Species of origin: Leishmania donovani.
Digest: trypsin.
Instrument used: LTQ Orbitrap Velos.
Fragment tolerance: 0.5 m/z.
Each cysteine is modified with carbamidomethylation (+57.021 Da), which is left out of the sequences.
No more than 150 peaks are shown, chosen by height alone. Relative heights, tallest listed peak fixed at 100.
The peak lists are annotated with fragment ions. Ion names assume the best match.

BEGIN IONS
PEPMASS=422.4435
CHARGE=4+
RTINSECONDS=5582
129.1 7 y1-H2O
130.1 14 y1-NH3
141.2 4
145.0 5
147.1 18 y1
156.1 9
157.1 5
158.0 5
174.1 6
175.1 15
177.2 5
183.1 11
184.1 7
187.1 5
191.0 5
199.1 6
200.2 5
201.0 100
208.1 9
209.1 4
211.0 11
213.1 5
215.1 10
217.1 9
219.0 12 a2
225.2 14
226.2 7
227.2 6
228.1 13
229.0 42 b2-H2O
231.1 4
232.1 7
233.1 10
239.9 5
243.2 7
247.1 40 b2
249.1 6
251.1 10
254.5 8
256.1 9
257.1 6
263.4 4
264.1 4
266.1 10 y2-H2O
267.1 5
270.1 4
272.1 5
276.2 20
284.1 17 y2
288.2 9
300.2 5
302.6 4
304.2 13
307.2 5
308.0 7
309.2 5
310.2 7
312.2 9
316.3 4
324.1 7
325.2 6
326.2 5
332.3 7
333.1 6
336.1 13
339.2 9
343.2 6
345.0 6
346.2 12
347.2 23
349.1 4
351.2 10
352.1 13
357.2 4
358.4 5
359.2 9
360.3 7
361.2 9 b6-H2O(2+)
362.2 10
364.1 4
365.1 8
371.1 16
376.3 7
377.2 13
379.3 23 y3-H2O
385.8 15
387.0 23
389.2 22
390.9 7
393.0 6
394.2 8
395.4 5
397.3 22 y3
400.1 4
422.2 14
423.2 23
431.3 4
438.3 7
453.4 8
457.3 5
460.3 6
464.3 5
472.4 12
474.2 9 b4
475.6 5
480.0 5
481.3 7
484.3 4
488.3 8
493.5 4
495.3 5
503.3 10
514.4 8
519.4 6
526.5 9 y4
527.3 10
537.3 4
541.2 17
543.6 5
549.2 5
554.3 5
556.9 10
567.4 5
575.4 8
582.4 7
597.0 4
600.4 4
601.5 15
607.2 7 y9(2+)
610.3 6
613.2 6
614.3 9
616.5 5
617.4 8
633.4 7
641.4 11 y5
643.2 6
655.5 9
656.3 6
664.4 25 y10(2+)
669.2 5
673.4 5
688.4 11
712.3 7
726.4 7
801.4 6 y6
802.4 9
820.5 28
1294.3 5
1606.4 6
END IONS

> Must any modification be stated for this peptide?
Modifications to report: none.

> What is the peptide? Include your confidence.
MDLNQHFCDELHK 0.99